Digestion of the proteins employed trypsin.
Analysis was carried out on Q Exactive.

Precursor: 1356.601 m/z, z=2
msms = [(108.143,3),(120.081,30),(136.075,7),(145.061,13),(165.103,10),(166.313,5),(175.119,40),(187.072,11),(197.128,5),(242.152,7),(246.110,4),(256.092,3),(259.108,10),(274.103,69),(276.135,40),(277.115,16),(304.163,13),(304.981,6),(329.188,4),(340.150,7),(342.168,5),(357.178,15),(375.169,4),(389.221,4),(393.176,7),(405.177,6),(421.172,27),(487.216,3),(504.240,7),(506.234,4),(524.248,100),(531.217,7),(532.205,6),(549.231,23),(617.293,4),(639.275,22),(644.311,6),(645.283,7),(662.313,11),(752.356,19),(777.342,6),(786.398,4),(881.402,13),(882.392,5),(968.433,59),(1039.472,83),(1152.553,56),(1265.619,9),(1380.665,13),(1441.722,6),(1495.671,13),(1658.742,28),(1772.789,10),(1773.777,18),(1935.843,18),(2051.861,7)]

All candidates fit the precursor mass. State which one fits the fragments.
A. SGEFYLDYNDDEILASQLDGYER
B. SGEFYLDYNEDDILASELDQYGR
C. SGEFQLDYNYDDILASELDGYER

Chosen: C (SGEFQLDYNYDDILASELDGYER). How many b and y ions does each candidate match? 8 for A, 4 for B and 21 for C.

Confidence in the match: secure
Peak identities: 524.25 is y4; 1039.47 is y9; 274.10 is b3; 968.43 is y8; 1152.55 is y10; 276.14 is int(FQ); 175.12 is y1; 120.08 is imm(F); 1658.74 is y14; 421.17 is b4; 549.23 is b5; 639.28 is y5; 752.36 is y6; 1935.84 is y16; 357.18 is int(QLD); 145.06 is b2; 304.16 is y2; 1380.67 is y12; 881.40 is y7; 1495.67 is y13; 662.31 is b6; 187.07 is int(GE); 1772.79 is y15; 1265.62 is y11; 393.18 is a4; 242.15 is int(QL); 645.28 is b6-17; 136.08 is imm(Y); 531.22 is b5-18; 777.34 is b7; 405.18 is int(EFQ); 532.21 is b5-17; 644.31 is b6-18; 246.11 is a3; 389.22 is int(FQL); 506.23 is y4-18; 256.09 is b3-18